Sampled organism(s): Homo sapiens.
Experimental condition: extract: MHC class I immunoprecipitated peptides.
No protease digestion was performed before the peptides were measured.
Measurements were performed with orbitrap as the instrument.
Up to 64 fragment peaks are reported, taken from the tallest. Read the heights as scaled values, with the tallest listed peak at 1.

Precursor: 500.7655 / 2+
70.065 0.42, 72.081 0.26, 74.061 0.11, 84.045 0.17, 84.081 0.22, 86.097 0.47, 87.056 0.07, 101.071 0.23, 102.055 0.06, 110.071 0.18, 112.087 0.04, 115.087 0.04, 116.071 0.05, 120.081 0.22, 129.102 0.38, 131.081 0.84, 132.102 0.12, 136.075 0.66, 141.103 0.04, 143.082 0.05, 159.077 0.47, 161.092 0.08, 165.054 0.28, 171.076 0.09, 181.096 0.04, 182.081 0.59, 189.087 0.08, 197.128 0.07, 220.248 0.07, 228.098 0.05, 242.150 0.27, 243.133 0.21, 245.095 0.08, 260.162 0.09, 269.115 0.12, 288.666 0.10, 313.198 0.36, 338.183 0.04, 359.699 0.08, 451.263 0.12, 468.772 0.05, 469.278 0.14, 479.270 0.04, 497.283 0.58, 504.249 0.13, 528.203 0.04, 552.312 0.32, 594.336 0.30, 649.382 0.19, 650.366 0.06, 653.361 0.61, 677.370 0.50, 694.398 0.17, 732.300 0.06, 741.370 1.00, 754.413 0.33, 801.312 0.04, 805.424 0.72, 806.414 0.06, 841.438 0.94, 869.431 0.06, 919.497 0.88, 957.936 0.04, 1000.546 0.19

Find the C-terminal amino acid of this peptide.
It is leucine or isoleucine (L/I).

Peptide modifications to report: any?
Yes. Reportable: oxidation on M7.

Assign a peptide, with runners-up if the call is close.
GVRPSPM(ox)QL - 99%

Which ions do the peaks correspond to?
- 132.102: y1
- 260.162: y2
- 504.249: y4
- 313.198: b3
- 497.283: b5
- 594.336: b6
- 741.370: b7
- 869.431: b8
- 242.150: y2-H2O
- 243.133: y2-NH3
- 479.270: b5-H2O
- 288.666: b6-H2O^2+
- 677.370: b7-CH4SO
- 129.102: a2
- 70.065: immonium P
- 72.081: immonium V
- 84.045: immonium Q-NH3
- 86.097: immonium L/I
- 101.071: immonium Q
- 112.087: immonium R-NH3
Looks chimeric with: SASTTTLRY, charge 2, m/z 500.26; its peaks: b2 159.077, y1 182.081, y2 338.183, y3 451.263, y4 552.312, y5 653.361, y6 754.413, y7 841.438